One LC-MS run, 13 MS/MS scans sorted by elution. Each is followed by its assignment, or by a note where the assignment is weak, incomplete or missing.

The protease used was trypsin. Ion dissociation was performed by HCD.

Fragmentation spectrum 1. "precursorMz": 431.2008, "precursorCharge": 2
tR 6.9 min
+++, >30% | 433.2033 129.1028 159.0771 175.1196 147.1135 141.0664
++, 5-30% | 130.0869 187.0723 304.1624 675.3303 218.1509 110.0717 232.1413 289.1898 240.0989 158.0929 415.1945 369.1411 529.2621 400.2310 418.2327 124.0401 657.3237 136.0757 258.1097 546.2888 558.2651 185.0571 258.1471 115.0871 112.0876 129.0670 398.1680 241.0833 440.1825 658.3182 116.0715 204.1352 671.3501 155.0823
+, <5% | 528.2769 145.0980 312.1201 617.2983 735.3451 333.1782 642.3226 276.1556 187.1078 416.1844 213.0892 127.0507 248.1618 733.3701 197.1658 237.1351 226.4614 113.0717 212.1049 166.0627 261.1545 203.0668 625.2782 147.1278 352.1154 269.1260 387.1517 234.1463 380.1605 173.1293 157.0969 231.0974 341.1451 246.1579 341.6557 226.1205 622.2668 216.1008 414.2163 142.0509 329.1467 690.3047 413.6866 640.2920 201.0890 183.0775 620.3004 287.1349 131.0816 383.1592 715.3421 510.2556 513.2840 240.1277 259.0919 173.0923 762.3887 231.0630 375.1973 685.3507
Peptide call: GEEQEAAK
Reliability: 0.95
Precursor mass error: -0.6 ppm; Intensity explained: 38%; Bond coverage: 6 of 7; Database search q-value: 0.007; Order not fixed by the main ion series: G1-E2
Fragment ions: y1-H2O at 129.1028, y1-NH3 at 130.0869, y1 at 147.1135, a2 at 159.0771, b2 at 187.0723, y2 at 218.1509, y3 at 289.1898, internal QEA at 329.1467, internal EEQ-H2O at 369.1411, internal EEQ at 387.1517, y4 at 418.2327, y5-H2O at 528.2769, y5-NH3 at 529.2621, y5 at 546.2888, y6-H2O at 657.3237, y6 at 675.3303

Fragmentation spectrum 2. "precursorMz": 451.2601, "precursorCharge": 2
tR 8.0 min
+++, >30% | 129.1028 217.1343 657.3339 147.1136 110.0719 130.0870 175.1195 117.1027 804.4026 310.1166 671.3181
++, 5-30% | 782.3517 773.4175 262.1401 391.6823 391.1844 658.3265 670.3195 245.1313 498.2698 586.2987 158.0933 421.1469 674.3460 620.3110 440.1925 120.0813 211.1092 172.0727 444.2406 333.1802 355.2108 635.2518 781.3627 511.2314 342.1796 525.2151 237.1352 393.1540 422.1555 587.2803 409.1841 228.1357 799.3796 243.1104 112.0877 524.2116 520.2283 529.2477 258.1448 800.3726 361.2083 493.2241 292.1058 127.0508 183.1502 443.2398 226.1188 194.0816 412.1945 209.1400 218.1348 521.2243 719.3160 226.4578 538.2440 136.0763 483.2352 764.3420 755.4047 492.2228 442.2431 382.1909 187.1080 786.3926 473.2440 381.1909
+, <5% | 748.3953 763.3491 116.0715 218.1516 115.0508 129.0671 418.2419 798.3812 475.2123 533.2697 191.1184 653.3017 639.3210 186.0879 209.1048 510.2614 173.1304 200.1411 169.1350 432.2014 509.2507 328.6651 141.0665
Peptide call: KVNQVADK
Reliability: 0.75
Fragment ions: y1-H2O at 129.1028, y1-NH3 at 130.0870, y1 at 147.1136, y2 at 262.1401, y3 at 333.1802, y6 at 674.3460, b7 at 755.4047, y7 at 773.4175

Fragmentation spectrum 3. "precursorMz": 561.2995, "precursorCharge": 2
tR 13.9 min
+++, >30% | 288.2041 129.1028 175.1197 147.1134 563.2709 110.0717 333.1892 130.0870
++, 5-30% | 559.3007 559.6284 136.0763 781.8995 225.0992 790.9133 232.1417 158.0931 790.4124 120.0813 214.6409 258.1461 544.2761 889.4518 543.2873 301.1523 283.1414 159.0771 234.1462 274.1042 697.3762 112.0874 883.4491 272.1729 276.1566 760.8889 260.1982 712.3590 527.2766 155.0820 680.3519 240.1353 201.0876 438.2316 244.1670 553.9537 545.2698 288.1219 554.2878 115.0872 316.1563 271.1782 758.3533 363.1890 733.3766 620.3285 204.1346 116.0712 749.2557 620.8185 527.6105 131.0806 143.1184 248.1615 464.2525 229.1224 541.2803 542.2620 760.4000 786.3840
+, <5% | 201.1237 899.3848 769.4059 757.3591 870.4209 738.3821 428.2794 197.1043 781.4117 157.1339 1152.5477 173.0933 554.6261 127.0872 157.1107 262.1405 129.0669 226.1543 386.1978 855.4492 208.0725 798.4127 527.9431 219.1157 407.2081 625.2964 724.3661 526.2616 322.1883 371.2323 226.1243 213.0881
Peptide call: no reliable match

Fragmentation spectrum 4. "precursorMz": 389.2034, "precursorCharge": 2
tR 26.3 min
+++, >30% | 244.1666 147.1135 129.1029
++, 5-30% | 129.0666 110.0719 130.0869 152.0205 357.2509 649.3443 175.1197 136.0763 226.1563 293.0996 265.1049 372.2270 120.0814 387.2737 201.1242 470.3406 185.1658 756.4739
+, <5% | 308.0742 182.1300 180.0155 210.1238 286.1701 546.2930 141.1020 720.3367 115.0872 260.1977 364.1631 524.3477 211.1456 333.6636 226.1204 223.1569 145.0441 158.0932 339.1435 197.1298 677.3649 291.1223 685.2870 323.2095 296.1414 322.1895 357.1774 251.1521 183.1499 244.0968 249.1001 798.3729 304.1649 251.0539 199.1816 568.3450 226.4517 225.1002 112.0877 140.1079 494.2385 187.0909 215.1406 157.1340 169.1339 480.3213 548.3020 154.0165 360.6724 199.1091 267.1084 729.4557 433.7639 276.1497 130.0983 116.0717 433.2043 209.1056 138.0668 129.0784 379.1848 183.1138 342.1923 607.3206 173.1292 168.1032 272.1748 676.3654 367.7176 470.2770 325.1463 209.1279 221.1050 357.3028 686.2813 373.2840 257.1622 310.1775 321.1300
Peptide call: no peptide assigned

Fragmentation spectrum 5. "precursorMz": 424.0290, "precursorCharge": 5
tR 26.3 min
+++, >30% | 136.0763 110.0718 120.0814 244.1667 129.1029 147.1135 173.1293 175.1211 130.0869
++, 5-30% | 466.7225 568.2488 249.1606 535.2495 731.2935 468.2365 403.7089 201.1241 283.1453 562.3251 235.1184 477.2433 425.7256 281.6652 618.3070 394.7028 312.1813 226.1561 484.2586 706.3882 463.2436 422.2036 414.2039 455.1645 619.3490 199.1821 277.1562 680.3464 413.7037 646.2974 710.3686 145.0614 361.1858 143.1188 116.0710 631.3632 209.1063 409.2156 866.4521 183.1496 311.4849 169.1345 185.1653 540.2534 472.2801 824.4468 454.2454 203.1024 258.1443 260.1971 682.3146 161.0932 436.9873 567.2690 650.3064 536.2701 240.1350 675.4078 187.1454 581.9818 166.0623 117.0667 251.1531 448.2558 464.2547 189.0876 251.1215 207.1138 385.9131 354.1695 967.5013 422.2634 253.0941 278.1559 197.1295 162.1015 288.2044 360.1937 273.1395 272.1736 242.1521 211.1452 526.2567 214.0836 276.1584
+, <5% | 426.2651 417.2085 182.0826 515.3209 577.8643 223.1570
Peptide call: no peptide assigned

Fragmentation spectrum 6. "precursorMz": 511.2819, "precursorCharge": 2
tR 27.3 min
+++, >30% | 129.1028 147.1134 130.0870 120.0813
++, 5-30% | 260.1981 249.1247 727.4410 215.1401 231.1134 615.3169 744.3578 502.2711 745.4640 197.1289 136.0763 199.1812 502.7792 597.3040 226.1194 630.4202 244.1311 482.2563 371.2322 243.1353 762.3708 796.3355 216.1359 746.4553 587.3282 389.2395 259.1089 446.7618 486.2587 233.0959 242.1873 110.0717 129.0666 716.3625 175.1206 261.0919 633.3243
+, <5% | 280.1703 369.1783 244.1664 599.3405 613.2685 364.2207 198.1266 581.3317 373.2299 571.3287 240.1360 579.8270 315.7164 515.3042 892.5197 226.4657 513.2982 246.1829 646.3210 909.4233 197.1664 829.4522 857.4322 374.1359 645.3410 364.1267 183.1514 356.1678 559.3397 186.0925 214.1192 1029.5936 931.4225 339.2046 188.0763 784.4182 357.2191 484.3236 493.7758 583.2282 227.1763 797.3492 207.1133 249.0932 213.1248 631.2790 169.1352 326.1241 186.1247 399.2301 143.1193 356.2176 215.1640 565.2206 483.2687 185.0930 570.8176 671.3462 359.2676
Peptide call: EFDKLEIK
Reliability: 0.90
Precursor mass error: +0.1 ppm; Intensity explained: 59%; Bond coverage: 6 of 7; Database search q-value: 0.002; Order not fixed by the main ion series: K4-L5
Fragment ions: immonium F at 120.0813, y1-H2O at 129.1028, y1-NH3 at 130.0870, y1 at 147.1134, internal LE-CO at 215.1401, internal DK-CO at 216.1359, y2-H2O at 242.1873, internal LE at 243.1353, internal DK at 244.1311, a2 at 249.1247, b2-H2O at 259.1089, y2 at 260.1981, y5^2+ at 315.7164, internal LEI at 356.2176, y6-H2O^2+ at 364.2207, y3-H2O at 371.2322, y6^2+ at 373.2299, b3-H2O at 374.1359, y3 at 389.2395, y7^2+ at 446.7618, internal DKLE at 486.2587, b5-H2O at 615.3169, y5 at 630.4202, b5 at 633.3243, y6-H2O at 727.4410, b6-H2O at 744.3578, b6 at 762.3708, y7 at 892.5197

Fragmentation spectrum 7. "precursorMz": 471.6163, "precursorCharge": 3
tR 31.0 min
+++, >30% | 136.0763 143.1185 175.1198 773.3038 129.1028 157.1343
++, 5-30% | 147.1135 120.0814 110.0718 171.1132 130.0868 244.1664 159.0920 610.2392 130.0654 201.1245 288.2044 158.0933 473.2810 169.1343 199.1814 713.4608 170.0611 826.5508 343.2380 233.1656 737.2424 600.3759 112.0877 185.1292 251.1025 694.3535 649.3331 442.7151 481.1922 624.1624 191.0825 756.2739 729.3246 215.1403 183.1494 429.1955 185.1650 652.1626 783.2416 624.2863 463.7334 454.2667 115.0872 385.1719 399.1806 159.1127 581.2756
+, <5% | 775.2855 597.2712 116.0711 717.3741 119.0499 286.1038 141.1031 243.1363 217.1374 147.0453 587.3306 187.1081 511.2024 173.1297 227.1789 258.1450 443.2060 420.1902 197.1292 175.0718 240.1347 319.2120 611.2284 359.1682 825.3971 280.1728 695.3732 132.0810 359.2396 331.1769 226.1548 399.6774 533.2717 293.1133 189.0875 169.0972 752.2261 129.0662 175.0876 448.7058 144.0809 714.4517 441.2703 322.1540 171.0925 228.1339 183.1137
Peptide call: ALESSVLIKEPVK
Reliability: 0.75
Fragment ions: y1-H2O at 129.1028, y1-NH3 at 130.0868, y1 at 147.1135, a2 at 157.1343, b2 at 185.1292, y4-NH3^2+ at 228.1339, y3 at 343.2380, y4-H2O at 454.2667, y5 at 600.3759, y6 at 713.4608, y7 at 826.5508

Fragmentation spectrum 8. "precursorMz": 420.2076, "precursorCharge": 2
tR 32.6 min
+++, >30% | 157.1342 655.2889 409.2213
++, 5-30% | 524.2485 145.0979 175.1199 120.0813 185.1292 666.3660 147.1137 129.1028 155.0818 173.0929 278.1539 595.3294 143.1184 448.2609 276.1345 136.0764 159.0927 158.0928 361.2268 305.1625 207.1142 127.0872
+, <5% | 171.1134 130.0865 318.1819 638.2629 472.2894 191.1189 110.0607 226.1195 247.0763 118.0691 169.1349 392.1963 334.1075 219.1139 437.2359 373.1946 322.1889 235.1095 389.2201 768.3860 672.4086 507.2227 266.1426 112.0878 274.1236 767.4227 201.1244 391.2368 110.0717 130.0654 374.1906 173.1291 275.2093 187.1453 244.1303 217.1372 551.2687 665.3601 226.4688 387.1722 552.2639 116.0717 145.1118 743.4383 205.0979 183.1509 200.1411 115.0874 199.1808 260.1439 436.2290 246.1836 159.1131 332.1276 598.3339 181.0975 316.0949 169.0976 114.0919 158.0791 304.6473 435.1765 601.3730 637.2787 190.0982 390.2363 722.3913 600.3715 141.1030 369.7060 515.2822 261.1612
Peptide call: AIMDSFR
Reliability: 0.95
Precursor mass error: -0.1 ppm; Intensity explained: 54%; Bond coverage: 5 of 6; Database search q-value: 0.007; Order not fixed by the main ion series: A1-I2
Fragment ions: immonium R-NH3 at 112.0878, immonium F at 120.0813, a2 at 157.1342, y1-NH3 at 158.0928, y1 at 175.1199, b2 at 185.1292, internal SF-CO at 207.1142, internal SF at 235.1095, internal MD at 247.0763, y2-NH3 at 305.1625, internal MDS-H2O at 316.0949, y2 at 322.1889, internal MDS at 334.1075, y3-NH3 at 392.1963, y3 at 409.2213, y4-NH3 at 507.2227, y4 at 524.2485, y5-H2O at 637.2787, y5-NH3 at 638.2629, y5 at 655.2889

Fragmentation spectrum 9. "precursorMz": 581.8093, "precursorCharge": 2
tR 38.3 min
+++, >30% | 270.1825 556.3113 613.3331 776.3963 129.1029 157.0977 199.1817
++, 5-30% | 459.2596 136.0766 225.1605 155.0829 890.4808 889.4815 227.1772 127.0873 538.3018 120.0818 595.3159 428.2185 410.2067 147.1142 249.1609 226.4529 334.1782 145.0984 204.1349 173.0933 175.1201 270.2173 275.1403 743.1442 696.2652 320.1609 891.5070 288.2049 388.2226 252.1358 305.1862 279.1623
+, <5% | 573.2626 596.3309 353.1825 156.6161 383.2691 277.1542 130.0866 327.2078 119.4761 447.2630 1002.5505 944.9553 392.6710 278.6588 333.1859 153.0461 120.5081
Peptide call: unknown

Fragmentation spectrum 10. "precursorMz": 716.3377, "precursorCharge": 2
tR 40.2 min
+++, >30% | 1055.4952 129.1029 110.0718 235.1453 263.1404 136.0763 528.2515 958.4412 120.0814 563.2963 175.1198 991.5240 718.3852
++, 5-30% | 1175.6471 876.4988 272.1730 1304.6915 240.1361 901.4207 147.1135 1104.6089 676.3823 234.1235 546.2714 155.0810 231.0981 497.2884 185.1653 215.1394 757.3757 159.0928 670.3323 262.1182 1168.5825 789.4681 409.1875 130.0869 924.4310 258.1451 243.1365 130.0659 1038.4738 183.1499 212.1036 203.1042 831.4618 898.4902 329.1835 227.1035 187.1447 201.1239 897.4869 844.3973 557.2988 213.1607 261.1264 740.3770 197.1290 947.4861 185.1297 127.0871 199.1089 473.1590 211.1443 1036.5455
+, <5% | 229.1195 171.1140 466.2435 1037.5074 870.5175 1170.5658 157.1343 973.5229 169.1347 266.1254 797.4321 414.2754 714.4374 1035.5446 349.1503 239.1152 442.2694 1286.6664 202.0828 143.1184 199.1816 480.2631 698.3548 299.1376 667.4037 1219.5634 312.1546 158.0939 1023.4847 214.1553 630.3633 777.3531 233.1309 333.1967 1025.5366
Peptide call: NFFVFSNEYHK
Reliability: 0.30
Fragment ions: immonium H at 110.0718, immonium F at 120.0814, y1-H2O at 129.1029, y1-NH3 at 130.0869, immonium Y at 136.0763, y1 at 147.1135, a2 at 234.1235, b2 at 262.1182, b3 at 409.1875, y6 at 777.3531, y7 at 924.4310, y8 at 1023.4847, y9 at 1170.5658
Likely also present: YVIPGGSSGFYQR, charge 2, m/z 715.86; its peaks: y1 at 175.1198, b2 at 263.1404, y3 at 466.2435, y5 at 670.3323, y7 at 844.3973, y8 at 901.4207, y9 at 958.4412, y10 at 1055.4952, y11 at 1168.5825

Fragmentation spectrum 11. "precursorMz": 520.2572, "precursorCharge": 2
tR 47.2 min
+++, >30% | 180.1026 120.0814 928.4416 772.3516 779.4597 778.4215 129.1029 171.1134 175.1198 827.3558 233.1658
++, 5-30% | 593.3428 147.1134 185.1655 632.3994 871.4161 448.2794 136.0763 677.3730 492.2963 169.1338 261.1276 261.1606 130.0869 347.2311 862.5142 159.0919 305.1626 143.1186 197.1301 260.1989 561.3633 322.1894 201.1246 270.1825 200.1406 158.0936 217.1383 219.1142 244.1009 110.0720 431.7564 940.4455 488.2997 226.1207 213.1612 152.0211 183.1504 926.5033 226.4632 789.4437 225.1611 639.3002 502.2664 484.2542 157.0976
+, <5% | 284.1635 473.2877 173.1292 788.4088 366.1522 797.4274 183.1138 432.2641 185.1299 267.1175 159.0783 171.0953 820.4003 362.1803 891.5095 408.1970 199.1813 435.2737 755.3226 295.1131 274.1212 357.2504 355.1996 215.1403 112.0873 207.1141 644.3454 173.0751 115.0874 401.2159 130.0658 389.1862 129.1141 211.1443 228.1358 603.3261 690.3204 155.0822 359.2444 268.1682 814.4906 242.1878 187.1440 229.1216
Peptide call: VLGMEMGFR
Reliability: 0.80
Fragment ions: immonium R-NH3 at 112.0873, immonium F at 120.0814, immonium R at 129.1141, y1-NH3 at 158.0936, y1 at 175.1198, a2 at 185.1655, b2 at 213.1612, a3 at 242.1878, b3 at 270.1825, y2-NH3 at 305.1626, y2 at 322.1894, y3-NH3 at 362.1803, y5 at 639.3002, y7 at 827.3558, y8 at 940.4455

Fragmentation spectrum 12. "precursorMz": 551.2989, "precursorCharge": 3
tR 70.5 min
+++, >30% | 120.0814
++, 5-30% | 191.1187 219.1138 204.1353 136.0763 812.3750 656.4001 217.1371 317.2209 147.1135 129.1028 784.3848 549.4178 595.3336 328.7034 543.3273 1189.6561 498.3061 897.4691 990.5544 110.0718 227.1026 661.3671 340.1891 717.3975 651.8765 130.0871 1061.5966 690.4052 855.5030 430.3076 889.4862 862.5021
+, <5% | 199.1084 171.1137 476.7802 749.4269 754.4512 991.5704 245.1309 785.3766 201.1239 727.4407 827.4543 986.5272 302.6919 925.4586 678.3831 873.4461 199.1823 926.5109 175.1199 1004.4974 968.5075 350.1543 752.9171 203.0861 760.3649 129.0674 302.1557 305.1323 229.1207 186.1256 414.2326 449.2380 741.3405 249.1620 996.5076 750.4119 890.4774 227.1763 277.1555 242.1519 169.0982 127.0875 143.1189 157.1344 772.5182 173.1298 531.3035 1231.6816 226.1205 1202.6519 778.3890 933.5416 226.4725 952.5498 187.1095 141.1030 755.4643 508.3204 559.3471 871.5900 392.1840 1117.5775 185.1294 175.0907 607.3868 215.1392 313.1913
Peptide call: no peptide assigned

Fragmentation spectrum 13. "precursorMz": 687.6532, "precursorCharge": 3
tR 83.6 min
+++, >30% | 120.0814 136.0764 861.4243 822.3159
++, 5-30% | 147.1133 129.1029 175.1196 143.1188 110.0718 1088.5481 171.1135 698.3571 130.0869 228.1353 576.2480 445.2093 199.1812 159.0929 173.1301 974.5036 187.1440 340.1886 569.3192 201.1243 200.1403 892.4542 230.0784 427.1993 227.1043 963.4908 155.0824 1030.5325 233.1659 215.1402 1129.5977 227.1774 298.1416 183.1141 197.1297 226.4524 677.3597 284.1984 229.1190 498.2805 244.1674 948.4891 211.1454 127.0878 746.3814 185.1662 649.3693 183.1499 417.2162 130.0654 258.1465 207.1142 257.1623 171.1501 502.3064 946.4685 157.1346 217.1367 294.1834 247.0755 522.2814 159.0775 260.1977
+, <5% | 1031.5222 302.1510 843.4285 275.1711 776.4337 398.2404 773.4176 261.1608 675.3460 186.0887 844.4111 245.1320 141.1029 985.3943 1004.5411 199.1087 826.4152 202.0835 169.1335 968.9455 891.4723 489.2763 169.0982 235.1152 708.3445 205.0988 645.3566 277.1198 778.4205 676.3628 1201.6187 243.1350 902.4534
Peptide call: unknown